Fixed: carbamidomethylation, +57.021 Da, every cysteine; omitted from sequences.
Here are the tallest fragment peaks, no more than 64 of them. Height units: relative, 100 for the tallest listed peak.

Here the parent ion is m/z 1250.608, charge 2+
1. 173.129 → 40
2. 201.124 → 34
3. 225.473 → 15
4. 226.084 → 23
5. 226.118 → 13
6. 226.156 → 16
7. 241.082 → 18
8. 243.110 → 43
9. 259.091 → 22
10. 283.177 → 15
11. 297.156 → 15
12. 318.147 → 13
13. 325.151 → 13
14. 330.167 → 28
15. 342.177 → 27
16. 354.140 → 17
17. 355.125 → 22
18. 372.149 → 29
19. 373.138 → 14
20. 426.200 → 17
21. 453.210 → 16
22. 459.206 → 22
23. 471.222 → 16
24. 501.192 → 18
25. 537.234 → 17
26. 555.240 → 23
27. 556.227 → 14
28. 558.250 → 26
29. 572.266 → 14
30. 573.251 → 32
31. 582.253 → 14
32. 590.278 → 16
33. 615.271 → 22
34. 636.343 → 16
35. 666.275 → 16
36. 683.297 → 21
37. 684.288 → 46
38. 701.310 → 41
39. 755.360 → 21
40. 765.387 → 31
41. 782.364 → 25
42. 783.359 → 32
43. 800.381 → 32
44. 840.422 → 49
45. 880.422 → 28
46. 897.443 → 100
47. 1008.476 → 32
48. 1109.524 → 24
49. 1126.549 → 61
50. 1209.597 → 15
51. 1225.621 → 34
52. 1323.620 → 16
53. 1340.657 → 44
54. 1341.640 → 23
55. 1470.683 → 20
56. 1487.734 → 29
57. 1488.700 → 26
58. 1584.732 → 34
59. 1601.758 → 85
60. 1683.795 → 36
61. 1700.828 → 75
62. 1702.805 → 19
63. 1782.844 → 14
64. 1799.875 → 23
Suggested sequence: SLEENQVVNFDVTQGPKGPQAEN
Probability: 0.99
Modified residues: none; Intensity explained: 79%; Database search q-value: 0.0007; Observed mass: 2499.201 Da; Termini: one end was not made by the enzyme; Residues whose order the peaks leave open: S1-L2, N9-F10, T13-Q14, P16-K17, P19-N23
Peak labels:
1. 173.129 → 40 <a2>
2. 201.124 → 34 <b2>
3. 225.473 → 15 <unknown>
4. 226.084 → 23 <unknown>
5. 226.118 → 13 <PQ internal>
6. 226.156 → 16 <PK internal>
7. 241.082 → 18 <EE-H2O internal>
8. 243.110 → 43 <NQ internal>
9. 259.091 → 22 <EE internal>
10. 283.177 → 15 <GPK internal>
11. 297.156 → 15 <PQA internal>
12. 318.147 → 13 <unknown>
13. 325.151 → 13 <unknown>
14. 330.167 → 28 <b3>
15. 342.177 → 27 <NQV internal>
16. 354.140 → 17 <ENQ-H2O internal>
17. 355.125 → 22 <EEN-H2O internal>
18. 372.149 → 29 <ENQ internal>
19. 373.138 → 14 <EEN internal>
20. 426.200 → 17 <PQAE internal>
21. 453.210 → 16 <unknown>
22. 459.206 → 22 <b4>
23. 471.222 → 16 <ENQV internal>
24. 501.192 → 18 <EENQ internal>
25. 537.234 → 17 <unknown>
26. 555.240 → 23 <b5-H2O>
27. 556.227 → 14 <b5-NH3>
28. 558.250 → 26 <y5>
29. 572.266 → 14 <unknown>
30. 573.251 → 32 <b5>
31. 582.253 → 14 <unknown>
32. 590.278 → 16 <unknown>
33. 615.271 → 22 <y6>
34. 636.343 → 16 <unknown>
35. 666.275 → 16 <unknown>
36. 683.297 → 21 <b6-H2O>
37. 684.288 → 46 <b6-NH3>
38. 701.310 → 41 <b6>
39. 755.360 → 21 <unknown>
40. 765.387 → 31 <unknown>
41. 782.364 → 25 <b7-H2O>
42. 783.359 → 32 <b7-NH3>
43. 800.381 → 32 <b7>
44. 840.422 → 49 <y8>
45. 880.422 → 28 <y9-NH3>
46. 897.443 → 100 <y9>
47. 1008.476 → 32 <y10-NH3>
48. 1109.524 → 24 <y11-NH3>
49. 1126.549 → 61 <y11>
50. 1209.597 → 15 <unknown>
51. 1225.621 → 34 <y12>
52. 1323.620 → 16 <y13-NH3>
53. 1340.657 → 44 <y13>
54. 1341.640 → 23 <unknown>
55. 1470.683 → 20 <y14-NH3>
56. 1487.734 → 29 <unknown>
57. 1488.700 → 26 <unknown>
58. 1584.732 → 34 <y15-NH3>
59. 1601.758 → 85 <y15>
60. 1683.795 → 36 <y16-NH3>
61. 1700.828 → 75 <y16>
62. 1702.805 → 19 <unknown>
63. 1782.844 → 14 <unknown>
64. 1799.875 → 23 <unknown>

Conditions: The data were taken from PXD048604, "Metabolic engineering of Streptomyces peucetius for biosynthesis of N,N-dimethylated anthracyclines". Taxon: Streptomyces peucetius subsp. caesius. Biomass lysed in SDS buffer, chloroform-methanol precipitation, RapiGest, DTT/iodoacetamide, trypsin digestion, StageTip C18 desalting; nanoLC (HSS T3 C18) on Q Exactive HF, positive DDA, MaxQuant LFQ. The peptides result from digestion with trypsin. Spectra were recorded on Q Exactive HF using HCD fragmentation.